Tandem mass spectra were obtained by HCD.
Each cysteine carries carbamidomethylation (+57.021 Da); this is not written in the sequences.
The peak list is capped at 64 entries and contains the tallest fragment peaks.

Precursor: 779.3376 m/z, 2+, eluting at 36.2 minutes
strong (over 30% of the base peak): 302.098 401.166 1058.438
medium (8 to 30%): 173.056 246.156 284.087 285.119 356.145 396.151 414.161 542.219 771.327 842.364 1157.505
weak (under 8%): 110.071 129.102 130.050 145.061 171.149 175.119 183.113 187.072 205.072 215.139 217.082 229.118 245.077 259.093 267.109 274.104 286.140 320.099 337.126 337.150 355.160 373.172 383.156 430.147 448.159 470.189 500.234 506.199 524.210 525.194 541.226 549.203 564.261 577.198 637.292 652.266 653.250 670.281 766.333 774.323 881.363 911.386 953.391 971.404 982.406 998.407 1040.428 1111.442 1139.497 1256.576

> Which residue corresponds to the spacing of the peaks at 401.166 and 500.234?
A difference of 99.068 is observed; it matches valine (V), residue mass 99.068.

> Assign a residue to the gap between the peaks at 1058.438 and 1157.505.
The interval measures 99.067 and matches valine (V), residue mass 99.068.

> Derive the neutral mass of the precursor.
1556.661 Da; that is (m/z − 1.00728) times 2.

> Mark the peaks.
| m/z | ion |
|---|---|
| 285.119 | y2 +HE |
| 414.161 | y3 +Q[+0.9840] |
| 542.219 | y4 +Q |
| 670.281 | y5 +Q |
| 771.327 | y6 +T |
| 842.364 | y7 +A |
| 971.404 | y8 +E |
| 1058.438 | y9 +S |
| 1157.505 | y10 +V |
| 1256.576 | y11 +V |
| 173.056 | b2 +DG |
| 302.098 | b3 +E |
| 401.166 | b4 +V |
| 500.234 | b5 +V |
| 130.050 | y1-H2O |
| 267.109 | y2-H2O |
| 396.151 | y3-H2O |
| 524.210 | y4-H2O |
| 525.194 | y4-NH3 |
| 652.266 | y5-H2O |
| 653.250 | y5-NH3 |
| 953.391 | y8-H2O |
| 1040.428 | y9-H2O |
| 1139.497 | y10-H2O |
| 284.087 | b3-H2O |
| 383.156 | b4-H2O |
| 145.061 | a2 |
| 274.104 | a3 |
| 373.172 | a4 |
| 187.072 | int GE |
| 217.082 | int SE |
| 229.118 | int EV |
| 286.140 | int GEV |
| 110.071 | immonium H |

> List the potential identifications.
DGEVVSEATQQQ[+0.9840]HE (98%)